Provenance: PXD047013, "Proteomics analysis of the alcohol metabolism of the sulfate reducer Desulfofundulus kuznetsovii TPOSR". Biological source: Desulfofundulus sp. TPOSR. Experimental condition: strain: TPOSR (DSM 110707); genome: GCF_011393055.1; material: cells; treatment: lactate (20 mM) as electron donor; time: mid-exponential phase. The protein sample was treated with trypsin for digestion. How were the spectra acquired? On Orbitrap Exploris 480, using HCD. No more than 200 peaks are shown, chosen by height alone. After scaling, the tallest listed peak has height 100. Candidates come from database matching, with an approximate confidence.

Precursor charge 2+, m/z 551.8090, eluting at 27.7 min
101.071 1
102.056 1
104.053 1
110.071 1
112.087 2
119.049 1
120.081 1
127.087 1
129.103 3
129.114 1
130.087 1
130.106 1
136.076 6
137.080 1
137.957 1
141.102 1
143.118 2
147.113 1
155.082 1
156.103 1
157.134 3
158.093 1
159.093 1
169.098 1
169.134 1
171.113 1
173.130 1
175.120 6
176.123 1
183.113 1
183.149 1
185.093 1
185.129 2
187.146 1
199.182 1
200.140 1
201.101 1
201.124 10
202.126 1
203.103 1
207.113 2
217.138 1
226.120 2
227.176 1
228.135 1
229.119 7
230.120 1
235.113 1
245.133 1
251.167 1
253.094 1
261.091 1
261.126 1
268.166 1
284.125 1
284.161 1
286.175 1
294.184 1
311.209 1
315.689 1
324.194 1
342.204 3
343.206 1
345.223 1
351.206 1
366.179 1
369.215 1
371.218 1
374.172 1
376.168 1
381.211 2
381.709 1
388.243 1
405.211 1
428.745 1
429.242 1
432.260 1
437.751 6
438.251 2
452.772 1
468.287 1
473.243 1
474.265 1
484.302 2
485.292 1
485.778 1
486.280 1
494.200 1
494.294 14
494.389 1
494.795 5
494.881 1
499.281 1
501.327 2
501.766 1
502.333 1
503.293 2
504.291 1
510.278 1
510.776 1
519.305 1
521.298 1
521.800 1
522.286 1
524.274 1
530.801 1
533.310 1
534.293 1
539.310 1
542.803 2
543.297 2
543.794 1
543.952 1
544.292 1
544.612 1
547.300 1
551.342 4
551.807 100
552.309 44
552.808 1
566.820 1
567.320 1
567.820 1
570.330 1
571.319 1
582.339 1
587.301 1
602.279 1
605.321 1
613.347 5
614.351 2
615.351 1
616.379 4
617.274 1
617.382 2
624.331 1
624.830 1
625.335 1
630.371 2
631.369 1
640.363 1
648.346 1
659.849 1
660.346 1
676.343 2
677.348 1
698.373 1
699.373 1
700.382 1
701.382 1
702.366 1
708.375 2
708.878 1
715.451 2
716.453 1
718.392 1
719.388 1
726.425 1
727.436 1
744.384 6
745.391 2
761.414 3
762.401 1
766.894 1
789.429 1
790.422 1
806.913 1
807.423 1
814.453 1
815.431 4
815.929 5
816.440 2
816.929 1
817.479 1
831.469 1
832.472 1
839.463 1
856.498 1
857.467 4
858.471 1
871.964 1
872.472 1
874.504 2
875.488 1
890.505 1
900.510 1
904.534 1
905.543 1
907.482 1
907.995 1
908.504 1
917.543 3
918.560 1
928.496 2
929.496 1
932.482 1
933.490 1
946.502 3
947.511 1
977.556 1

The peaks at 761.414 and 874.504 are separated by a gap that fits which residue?
With a residue mass of 113.084, leucine or isoleucine (L/I) matches the gap of 113.090.

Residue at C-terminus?
Arginine [R].

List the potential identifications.
DILMELGRR
P(correct): 99%

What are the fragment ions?
102.056 is immonium E | 104.053 is immonium M | 112.087 is immonium R-NH3 | 129.114 is immonium R | 143.118 is int LG-CO | 158.093 is y_1-NH3 | 171.113 is int LG | 175.120 is y_1 | 176.123 is y_1 13C | 199.182 is int IL-CO | 201.124 is a_2 | 202.126 is a_2 13C | 217.138 is int LM-CO | 227.176 is int IL | 229.119 is b_2 | 230.120 is b_2 13C | 245.133 is int LM | 251.167 is y_4²⁺ | 261.091 is int ME | 315.689 is y_5²⁺ | 324.194 is b_3-H2O | 342.204 is b_3 | 343.206 is b_3 13C | 371.218 is y_3-NH3 | 381.211 is y_6²⁺ | 381.709 is y_6²⁺ 13C | 388.243 is y_3 | 428.745 is y_7-H2O²⁺ | 437.751 is y_7²⁺ | 438.251 is y_7²⁺ 13C | 473.243 is b_4 | 484.302 is y_4-NH3 | 485.292 is y_8-H2O²⁺ | 485.778 is y_8-NH3²⁺ | 486.280 is y_8-NH3²⁺ 13C | 494.294 is y_8²⁺ | 494.795 is y_8²⁺ 13C | 501.327 is y_4 | 502.333 is y_4 13C | 542.803 is precursor-H2O²⁺ | 543.297 is precursor-NH3²⁺ | 543.794 is precursor-NH3²⁺ 13C | 544.292 is precursor-NH3²⁺ 13C2 | 551.807 is precursor²⁺ | 552.309 is precursor²⁺ 13C | 552.808 is precursor²⁺ 13C2 | 613.347 is y_5-NH3 | 614.351 is y_5-NH3 13C | 615.351 is y_5-NH3 13C2 | 630.371 is y_5 | 744.384 is y_6-NH3 | 745.391 is y_6-NH3 13C | 761.414 is y_6 | 857.467 is y_7-NH3 | 858.471 is y_7-NH3 13C | 874.504 is y_7 | 928.496 is b_8 | 929.496 is b_8 13C

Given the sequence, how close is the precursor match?
The m/z should be 551.8055 in theory, so the error is +6.3 ppm.

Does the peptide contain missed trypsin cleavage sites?
Yes: after R8 (1 in all).